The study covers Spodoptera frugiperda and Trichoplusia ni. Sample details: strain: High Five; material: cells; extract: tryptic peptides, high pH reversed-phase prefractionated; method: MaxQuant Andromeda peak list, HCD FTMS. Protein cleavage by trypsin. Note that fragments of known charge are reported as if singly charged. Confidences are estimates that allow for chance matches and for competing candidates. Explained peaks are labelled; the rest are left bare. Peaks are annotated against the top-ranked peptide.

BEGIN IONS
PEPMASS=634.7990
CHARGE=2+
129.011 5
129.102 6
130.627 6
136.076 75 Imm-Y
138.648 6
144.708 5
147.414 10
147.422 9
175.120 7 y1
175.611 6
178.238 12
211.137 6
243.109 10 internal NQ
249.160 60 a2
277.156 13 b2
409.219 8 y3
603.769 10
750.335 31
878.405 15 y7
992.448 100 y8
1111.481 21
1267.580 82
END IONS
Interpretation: YLNQDPEFSR, 0.99
Intensity explained: 57%
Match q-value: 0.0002
Species: Trichoplusia ni
Neutral mass: 1267.583 Da